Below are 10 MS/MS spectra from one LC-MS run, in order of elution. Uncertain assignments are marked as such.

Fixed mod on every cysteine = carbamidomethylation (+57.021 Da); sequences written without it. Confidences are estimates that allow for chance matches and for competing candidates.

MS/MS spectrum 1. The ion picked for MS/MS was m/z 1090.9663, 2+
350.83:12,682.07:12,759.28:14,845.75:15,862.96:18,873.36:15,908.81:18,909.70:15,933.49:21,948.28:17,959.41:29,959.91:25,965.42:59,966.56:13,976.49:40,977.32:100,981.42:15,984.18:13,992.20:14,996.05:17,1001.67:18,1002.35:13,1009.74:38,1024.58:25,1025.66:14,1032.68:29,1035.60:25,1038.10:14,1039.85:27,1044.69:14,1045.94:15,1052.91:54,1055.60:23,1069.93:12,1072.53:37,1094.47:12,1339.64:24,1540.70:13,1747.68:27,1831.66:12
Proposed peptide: SGGGGGYSGGGGGGYSGGGGGGYERR picked at isotope +1
Confidence: 60%
Labelled peaks: 965.42 [y10 or b14], 1052.91 [y11], 1009.74 [y24-H2O^2], 908.81 [y9 or b13]

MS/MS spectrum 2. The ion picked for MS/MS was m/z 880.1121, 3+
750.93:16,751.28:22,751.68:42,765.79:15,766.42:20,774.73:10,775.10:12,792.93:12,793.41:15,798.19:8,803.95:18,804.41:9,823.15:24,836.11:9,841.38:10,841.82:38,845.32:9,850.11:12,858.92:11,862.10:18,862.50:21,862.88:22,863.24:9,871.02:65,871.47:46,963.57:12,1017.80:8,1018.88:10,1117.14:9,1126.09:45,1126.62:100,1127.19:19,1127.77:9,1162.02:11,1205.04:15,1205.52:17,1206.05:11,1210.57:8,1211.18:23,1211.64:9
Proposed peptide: DLSAPVEGSHLEGRETVGENKVDAK picked at isotope +1
Confidence: 90%
Matched intensity: 23%
Residues the ladder does not order: S3-A4, P5-E7, G8-H10, E12-D23, A24-K25
Labelled peaks: 1126.09 [y21^2], 841.82 [y24^3], 823.15 [y15^2], 751.28 [b8-H2O or y21^3], 766.42 [y14^2], 1205.04 [y23^2], 963.57 [y18^2], 1210.57 [b23^2]

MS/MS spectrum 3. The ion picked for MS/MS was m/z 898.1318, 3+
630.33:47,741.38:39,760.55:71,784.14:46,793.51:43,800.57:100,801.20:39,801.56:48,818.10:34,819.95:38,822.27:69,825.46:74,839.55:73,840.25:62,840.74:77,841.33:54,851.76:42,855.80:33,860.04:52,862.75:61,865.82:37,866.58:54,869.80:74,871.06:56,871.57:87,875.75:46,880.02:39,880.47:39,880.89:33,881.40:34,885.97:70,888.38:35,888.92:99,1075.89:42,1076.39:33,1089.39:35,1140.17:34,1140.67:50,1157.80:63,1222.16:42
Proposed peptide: VEAIKAEVASSGASSFDELPDALKEK picked at isotope +1
Confidence: 90%
Matched intensity: 18%
Residues the ladder does not order: V1-I4, A6-V8, A9-F16, E18-L19, P20-K26
Labelled peaks: 800.57 [y7], 840.74 [b8], 825.46 [b17^2], 1157.80 [y10], 1140.17 [y22^2], 1076.39 [y21^2]

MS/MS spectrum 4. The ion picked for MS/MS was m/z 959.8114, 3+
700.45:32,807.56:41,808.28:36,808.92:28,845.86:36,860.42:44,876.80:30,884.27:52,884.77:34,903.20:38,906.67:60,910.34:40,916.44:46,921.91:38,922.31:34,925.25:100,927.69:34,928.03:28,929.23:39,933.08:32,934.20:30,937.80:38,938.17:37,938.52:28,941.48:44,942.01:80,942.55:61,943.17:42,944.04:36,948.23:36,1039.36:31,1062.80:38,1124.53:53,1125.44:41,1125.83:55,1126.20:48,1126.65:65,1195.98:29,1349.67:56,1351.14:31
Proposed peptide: LLDDGDERKGPMSLPQPYTFKPSPST picked at isotope +1
Confidence: 50%
Labelled peaks: 1349.67 [y12], 1124.53 [y10], 884.27 [y24^3], 807.56 [y22^3], 1125.44 [y10 isotope], 876.80 [b16^2]

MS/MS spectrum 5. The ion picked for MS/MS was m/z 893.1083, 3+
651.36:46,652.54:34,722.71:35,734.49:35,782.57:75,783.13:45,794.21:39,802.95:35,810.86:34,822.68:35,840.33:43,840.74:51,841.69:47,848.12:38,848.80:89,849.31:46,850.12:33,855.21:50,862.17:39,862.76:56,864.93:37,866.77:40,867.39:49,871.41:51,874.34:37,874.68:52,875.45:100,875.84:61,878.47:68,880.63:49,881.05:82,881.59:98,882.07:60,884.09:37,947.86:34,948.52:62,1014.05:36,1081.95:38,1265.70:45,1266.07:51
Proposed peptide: YETDKMVASGQVASTGAVVMNYVQK picked at isotope +1
Confidence: 90%
Matched intensity: 22%
Residues the ladder does not order: Y1-V7, A8-A17, N21-Q24
Labelled peaks: 881.59 [y7], 848.80 [b17^2], 782.57 [y6], 1266.07 [b24^2], 867.39 [b7], 651.36 [y5], 947.86 [b19^2]

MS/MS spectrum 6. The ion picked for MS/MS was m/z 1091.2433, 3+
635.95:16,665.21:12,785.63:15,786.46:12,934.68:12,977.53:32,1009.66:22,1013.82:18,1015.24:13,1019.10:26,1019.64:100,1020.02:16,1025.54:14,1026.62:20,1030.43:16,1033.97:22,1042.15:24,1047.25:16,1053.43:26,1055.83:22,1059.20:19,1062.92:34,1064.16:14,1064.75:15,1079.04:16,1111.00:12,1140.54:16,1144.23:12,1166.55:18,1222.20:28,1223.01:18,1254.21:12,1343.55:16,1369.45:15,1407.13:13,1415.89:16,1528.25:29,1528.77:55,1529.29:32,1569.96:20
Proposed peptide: SKPETGEVIGVFESLQPSDTDLGAKVPKDVK picked at isotope +1
Confidence: 60%
Labelled peaks: 1019.64 [y29^3], 1528.77 [y29^2], 1222.20 [y23^2], 1569.96 [y15], 1343.55 [b26^2], 635.95 [y12^2], 785.63 [y15^2], 934.68 [b18-H2O^2]

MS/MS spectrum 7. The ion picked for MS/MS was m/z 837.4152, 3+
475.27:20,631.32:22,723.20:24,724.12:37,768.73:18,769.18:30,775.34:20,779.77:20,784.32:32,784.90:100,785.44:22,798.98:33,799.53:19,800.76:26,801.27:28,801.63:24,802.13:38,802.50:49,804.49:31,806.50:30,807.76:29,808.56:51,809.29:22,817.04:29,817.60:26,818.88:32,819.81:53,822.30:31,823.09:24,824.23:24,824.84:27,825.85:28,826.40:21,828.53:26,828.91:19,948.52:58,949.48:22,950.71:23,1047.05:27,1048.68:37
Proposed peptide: GFCHLYDGQEAVAIGMEAAITKK picked at isotope +1
Confidence: 20%
Close rivals: GFCHLYDGQEALAVGMEAAITKK picked at isotope +1 (10%)
More than one sequence is compatible with the scan.
Labelled peaks under the best match: 948.52 [y9], 769.18 [y21^3], 809.29 [y16^2], 631.32 [y6], 949.48 [y9 isotope]

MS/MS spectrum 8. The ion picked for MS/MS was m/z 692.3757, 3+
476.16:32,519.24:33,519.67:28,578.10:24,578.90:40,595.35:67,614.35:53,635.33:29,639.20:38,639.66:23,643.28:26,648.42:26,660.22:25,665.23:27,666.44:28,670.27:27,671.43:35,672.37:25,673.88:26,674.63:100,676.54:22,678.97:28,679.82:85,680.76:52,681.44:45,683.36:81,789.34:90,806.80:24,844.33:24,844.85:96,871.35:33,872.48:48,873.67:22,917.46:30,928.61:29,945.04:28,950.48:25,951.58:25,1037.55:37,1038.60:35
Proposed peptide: unassigned

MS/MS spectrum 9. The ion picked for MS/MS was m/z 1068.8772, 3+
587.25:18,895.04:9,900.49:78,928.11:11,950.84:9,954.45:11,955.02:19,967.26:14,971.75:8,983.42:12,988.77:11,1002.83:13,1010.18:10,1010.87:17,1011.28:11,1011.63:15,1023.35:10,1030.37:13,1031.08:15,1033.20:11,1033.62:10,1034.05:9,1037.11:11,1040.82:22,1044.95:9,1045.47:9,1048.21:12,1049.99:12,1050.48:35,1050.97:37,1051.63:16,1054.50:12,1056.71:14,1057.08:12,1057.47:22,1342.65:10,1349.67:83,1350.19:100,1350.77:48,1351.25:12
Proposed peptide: GEVGYPGGIFNPLNFAPTQEAKEKELANGR picked at isotope +1
Confidence: 50%
Close rivals: GEVGYPGGIFNPLNFAPTQEAKEKELAN[Deamidated]GR (5%)
A deamidated peptide is hard to tell from a heavier isotope of the unmodified one.
Labelled peaks under the best match: 1350.19 [y25^2], 900.49 [y25^3], 1057.47 [y19^2], 1048.21 [y19-H2O^2], 895.04 [y16^2], 1045.47 [b20^2]

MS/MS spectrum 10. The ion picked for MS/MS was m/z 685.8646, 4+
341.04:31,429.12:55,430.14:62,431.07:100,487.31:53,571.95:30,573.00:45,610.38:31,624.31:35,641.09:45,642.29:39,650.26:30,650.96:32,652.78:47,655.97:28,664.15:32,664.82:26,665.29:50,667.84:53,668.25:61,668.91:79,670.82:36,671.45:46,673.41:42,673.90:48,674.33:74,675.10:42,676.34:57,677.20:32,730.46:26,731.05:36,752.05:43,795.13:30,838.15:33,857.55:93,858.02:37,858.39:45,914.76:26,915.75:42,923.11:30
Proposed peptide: unassigned

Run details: This sample is of Arabidopsis thaliana origin. Recorded for this sample: strain: Col-0; material: seedlings; time: 12 days growth; extract: Strep-Tactin affinity purification of TST-AGO1 complexes. Digestion: trypsin. The peptide ions were fragmented by CID; the mass spectrometer was Orbitrap Fusion. Low-resolution MS/MS; allow 0.5 m/z on fragment masses.